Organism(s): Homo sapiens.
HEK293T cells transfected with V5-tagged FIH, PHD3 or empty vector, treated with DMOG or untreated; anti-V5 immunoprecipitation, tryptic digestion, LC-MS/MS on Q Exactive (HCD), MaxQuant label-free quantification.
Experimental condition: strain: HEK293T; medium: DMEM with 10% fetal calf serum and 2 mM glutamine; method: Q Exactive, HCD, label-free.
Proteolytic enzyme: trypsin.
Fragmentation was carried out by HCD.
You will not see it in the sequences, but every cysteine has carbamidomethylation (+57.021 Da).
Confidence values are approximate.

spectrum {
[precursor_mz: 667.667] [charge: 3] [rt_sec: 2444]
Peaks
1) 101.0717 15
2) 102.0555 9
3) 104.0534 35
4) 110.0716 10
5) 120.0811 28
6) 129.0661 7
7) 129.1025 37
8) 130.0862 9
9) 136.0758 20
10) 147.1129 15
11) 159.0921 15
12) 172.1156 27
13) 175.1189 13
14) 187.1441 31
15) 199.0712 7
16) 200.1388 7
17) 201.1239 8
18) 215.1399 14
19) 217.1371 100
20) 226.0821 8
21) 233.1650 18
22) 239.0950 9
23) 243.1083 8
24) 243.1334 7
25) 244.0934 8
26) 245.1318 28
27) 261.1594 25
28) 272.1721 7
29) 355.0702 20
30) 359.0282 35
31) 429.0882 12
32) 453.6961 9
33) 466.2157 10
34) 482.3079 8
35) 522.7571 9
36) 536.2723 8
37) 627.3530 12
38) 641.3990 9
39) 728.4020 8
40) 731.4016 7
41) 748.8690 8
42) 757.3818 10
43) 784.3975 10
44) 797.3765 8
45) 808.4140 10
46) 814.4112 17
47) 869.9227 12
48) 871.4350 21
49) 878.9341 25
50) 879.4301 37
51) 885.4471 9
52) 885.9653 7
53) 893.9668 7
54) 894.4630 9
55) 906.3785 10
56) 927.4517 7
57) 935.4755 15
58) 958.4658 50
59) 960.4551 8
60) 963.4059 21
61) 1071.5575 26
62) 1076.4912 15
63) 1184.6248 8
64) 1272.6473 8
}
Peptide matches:
1. MLENQNSLLSSSSGMFKK - secure
Modifications: none; Formula: C84H141N23O29S2; Calculated monoisotopic mass: 1999.9707 Da; Bond coverage: 10 of 17; Measured neutral mass: 1999.979 Da; Order taken from the database: Q5-S7, S12-K17
Assignments: a2 217.1371, y9 958.4658, y1-H2O 129.1025, y16++ M+1 879.4301, imm(M) 104.0534, b2 245.1318, imm(F) 120.0811, y10 1071.5575, y16++ 878.9341, y8 871.4350, y15++ 814.4112, imm(Q) 101.0717, y1 147.1129, y17++ 935.4755, LE-CO internal 215.1399, y16-H2O++ 869.9227, y7 784.3975, y14++ 757.3818, imm(E) 102.0555, y1-NH3 130.0862, y11 1184.6248, EN internal 244.0934, y14-NH3++ 748.8690, y10++ 536.2723, NQ internal 243.1083, EN-H2O internal 226.0821, SL internal 201.1239, LE internal 243.1334